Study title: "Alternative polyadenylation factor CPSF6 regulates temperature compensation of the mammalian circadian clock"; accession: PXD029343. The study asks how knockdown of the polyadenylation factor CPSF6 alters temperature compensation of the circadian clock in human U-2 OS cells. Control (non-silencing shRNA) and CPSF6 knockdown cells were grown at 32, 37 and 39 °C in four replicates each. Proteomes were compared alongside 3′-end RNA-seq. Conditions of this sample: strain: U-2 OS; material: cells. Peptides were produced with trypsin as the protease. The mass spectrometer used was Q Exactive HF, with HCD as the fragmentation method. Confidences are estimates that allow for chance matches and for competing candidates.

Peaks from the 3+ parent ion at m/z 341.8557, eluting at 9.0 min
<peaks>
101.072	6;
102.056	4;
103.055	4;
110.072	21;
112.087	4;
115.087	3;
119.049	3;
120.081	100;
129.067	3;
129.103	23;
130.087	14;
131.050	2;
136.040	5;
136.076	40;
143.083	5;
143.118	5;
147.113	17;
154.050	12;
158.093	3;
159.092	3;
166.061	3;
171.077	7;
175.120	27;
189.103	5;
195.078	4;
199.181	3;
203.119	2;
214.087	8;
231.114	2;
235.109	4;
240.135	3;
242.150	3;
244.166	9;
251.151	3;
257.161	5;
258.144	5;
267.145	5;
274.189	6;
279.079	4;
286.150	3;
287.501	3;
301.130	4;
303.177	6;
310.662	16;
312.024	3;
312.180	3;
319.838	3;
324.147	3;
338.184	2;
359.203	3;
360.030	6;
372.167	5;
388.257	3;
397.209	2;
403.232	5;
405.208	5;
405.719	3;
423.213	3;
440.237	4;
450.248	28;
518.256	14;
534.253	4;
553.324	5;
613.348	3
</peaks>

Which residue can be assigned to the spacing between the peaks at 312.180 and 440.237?
The distance between the peaks is 128.057, which fits the residue mass of glutamine (Q), 128.059.

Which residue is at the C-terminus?
Arginine, R.

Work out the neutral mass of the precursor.
It is 1022.545 Da, since (m/z − 1.00728) × 3 gives that value.

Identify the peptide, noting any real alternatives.
YHAVLQHR (confidence 0.99)

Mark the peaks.
101.072 is Q immonium; 110.072 is H immonium; 112.087 is R-NH3 immonium; 136.076 is Y immonium; 158.093 is y1-NH3; 175.120 is y1; 287.501 is y7+++; 301.130 is b2; 312.180 is y2; 372.167 is b3; 423.213 is y3-NH3; 440.237 is y3; 553.324 is y4